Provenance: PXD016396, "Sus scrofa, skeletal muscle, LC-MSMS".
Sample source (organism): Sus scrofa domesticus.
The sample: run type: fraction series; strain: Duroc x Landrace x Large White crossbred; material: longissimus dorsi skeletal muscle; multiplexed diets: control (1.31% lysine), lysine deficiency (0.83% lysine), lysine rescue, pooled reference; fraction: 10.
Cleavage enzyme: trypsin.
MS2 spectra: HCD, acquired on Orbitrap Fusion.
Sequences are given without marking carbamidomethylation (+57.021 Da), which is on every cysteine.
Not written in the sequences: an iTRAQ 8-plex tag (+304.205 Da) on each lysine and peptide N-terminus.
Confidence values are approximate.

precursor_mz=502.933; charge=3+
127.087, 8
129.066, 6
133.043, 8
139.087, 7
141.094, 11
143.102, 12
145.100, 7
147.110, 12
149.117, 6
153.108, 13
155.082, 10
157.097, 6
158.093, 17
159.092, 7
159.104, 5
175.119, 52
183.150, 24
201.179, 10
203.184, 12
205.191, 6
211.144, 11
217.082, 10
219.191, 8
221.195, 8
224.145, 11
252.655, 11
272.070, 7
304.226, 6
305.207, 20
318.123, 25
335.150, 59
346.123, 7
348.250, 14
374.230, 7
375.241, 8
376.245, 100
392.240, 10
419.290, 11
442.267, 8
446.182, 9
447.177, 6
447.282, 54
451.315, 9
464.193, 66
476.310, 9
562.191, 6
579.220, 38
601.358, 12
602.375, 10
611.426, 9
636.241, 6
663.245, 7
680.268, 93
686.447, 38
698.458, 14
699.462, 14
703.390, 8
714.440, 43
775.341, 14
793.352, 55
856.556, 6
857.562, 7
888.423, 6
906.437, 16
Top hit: AAGPLLTDECR, confident
Share of listed intensity explained: 63%
Cleavages seen: 8 of 10
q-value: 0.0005
Residues the ladder does not order: A1-A2, G3-P4
Fragment ions: int(GP-CO) 127.087, int(AG) 129.066, imm C(cam) 133.043, int(GP) 155.082, y1-NH3 158.093, y1 175.119, int(PL-CO) 183.150, int(PL) 211.144, int(TD) 217.082, y2-NH3 318.123, y2 335.150, int(TDE) 346.123, a2 419.290, y3-H2O 446.182, b2 447.282, y3 464.193, a3 476.310, y4-NH3 562.191, y4 579.220, b4 601.358, y5-NH3 663.245, y5 680.268, a5 686.447, b5 714.440, y6-H2O 775.341, y6 793.352, y7-H2O 888.423, y7 906.437